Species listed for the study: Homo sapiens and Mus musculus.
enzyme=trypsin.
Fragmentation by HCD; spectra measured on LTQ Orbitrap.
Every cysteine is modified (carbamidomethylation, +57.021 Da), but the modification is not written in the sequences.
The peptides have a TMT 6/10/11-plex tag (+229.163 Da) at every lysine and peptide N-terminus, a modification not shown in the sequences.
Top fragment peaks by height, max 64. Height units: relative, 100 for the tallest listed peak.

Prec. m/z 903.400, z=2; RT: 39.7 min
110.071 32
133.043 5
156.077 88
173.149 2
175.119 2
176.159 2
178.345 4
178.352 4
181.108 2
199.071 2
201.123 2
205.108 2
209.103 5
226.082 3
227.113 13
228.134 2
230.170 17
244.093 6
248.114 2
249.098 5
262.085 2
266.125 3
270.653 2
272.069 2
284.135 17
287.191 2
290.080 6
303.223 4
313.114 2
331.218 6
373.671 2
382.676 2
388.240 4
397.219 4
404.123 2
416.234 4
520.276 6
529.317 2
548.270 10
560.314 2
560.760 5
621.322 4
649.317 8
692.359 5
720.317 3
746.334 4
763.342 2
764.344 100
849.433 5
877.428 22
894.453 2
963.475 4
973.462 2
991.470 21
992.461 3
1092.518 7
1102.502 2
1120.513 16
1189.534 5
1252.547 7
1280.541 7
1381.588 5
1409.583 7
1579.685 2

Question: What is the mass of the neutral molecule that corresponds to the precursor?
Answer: Taking the proton mass 1.00728 off the m/z and then multiplying by 2 gives 1804.785 Da.

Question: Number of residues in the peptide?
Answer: 14 residues in total.

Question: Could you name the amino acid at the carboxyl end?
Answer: Residue: histidine (H).

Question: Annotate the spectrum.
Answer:
- y1 +H, 156.077
- y2 +A, 227.113
- y3 +G, 284.135
- y4 +I, 397.219
- b1 +T, 331.218
- b2 +G, 388.240
- b3 +C, 548.270
- b4 +T, 649.317
- b5 +D, 764.344
- b6 +I, 877.428
- b7 +N, 991.470
- b8 +E, 1120.513
- b9 +C, 1280.541
- b10 +E, 1409.583
- b12 +IG, 1579.685
- y2-H2O, 209.103
- y3-H2O, 266.125
- b5-H2O, 746.334
- b7-H2O, 973.462
- b8-H2O, 1102.502
- a1, 303.223
- a3, 520.276
- a4, 621.322
- a6, 849.433
- a7, 963.475
- a8, 1092.518
- a9, 1252.547
- a10, 1381.588
- internal NE-H2O, 226.082
- internal IN, 228.134
- internal NE, 244.093
- internal CT, 262.085
- internal EC-H2O, 272.069
- internal EC, 290.080
- internal NEC, 404.123
- immonium H, 110.071
- immonium C(cam), 133.043
- tag ion, 230.170

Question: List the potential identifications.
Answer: TGCTDINECEIGAH
Estimated probability: 0.99

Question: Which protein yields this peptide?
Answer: Fibrillin-1 (FBN1, P35555, Homo sapiens), residues 1318 to 1331 (other genes whose proteins hold it: 1).

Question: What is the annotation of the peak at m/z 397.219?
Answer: The annotation at m/z 397.219 is y4, which stands for the last 4 residues (IGAH), charge 1+.

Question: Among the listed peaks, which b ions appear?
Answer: b1, b2, b3, b4, b5, b6, b7, b8, b9, b10 and b12.